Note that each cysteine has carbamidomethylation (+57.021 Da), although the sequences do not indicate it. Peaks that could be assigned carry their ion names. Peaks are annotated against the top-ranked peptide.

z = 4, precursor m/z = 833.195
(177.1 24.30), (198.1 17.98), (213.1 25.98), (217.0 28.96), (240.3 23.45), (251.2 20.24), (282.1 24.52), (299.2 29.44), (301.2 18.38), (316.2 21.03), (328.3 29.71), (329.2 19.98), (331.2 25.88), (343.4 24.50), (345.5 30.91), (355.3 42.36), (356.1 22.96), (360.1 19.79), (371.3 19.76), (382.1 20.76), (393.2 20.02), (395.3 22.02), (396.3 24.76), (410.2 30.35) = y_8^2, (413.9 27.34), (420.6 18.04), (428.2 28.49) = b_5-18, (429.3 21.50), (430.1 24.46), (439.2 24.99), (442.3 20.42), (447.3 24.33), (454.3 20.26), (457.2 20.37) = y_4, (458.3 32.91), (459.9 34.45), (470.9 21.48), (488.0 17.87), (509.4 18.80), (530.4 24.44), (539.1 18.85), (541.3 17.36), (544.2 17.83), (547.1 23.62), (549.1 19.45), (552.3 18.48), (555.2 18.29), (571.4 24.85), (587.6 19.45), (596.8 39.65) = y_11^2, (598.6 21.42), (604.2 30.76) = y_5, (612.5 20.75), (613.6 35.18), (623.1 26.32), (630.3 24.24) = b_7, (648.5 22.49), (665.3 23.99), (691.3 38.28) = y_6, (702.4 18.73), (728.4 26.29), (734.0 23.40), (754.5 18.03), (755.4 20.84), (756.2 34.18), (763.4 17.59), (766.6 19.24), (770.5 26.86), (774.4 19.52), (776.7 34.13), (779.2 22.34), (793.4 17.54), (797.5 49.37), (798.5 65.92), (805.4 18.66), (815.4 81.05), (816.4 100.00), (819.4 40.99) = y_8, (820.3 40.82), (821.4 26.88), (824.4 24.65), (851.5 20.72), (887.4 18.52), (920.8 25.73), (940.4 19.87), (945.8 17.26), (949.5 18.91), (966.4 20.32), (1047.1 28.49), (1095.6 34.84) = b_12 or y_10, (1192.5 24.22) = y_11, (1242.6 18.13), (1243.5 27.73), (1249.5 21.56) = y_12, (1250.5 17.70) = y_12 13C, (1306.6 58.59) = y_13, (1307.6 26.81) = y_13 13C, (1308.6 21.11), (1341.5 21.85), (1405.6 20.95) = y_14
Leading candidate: GSLSTIAPLAIAFILGANTLVGGPFEGASM(ox)NPAR (confidence 90%)
Modifications: oxidation on M30
Molecular formula: C149H241N39O45S
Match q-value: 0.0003
Protein: RT-TIP (TIP3;2, K4BEV4)
Position in protein: 171-204

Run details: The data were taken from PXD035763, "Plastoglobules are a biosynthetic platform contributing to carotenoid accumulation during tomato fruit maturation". Sample source (organism): Solanum lycopersicum. Conditions of this sample: strain: Micro-Tom; material: fruit plastoglobules. Digestion protease: trypsin. Instrument | Orbitrap Exploris 480. Fragment masses are of low resolution, good to about 0.5 m/z.